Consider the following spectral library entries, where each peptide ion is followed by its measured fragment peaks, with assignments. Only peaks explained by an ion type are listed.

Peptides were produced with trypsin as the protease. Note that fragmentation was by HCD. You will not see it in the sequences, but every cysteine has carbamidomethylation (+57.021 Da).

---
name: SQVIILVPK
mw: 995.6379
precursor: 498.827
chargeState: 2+
peaks:
- [129.1022, 353, "y1-H2O+"]
- [147.1127, 200, "y1+"]
- [199.0712, 125, "b2-NH3+"]
- [216.0976, 999, "b2+"]
- [226.1542, 112, "y2-H2O+"]
- [244.1651, 767, "y2+"]
- [297.1543, 128, "b3-H2O+"]
- [315.1654, 213, "b3+"]
- [326.2431, 246, "int. VII"]
- [340.2588, 185, "int. IIL"]
- [343.2336, 125, "y3+"]
- [439.3266, 294, "int. VIIL"]
- [569.4014, 141, "y5+"]
- [682.4844, 289, "y6+"]
- [781.5540, 337, "y7+"]
Confidence: 99%